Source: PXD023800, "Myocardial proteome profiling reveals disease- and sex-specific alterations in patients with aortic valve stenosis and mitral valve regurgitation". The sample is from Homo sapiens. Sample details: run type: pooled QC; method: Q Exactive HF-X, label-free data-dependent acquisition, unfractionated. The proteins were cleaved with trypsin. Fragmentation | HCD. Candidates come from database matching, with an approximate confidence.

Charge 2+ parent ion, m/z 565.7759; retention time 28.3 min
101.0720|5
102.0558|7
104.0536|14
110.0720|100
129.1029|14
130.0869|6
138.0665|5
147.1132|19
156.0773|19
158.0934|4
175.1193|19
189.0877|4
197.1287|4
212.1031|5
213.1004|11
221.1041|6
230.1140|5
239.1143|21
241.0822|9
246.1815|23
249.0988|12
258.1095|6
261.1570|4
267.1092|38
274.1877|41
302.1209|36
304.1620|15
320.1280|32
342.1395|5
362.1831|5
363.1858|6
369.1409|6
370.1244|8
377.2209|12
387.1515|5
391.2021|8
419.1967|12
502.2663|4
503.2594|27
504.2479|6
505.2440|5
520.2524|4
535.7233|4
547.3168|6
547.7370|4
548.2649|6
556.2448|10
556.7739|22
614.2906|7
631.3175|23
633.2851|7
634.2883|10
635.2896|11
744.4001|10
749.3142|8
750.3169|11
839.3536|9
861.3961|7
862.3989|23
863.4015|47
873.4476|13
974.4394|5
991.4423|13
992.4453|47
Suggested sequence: QEEIQGGDVR (high, 99%)
Chemical formula: C45H75N15O19; Monoisotopic mass: 1129.5364 Da; Mass error: +0.8 ppm; Protein match: Xin actin-binding repeat-containing protein 2 (XIRP2, A4UGR9); Taxon: Homo sapiens; Observed mass: 1129.537 Da; Residues the ladder does not order: Q1-E2, G6-D8
Assignments:
175.1193  y1 +R
274.1877  y2 +V
503.2594  y5 +GGD
631.3175  y6 +Q
744.4001  y7 +I
873.4476  y8 +E
258.1095  b2 +QE
387.1515  b3 +E
158.0934  y1-NH3
614.2906  y6-NH3
241.0822  b2-NH3
369.1409  b3-H2O
370.1244  b3-NH3
839.3536  b8-H2O
101.0720  a1
230.1140  a2
556.7739  prec-H2O 2+
102.0558  imm(E)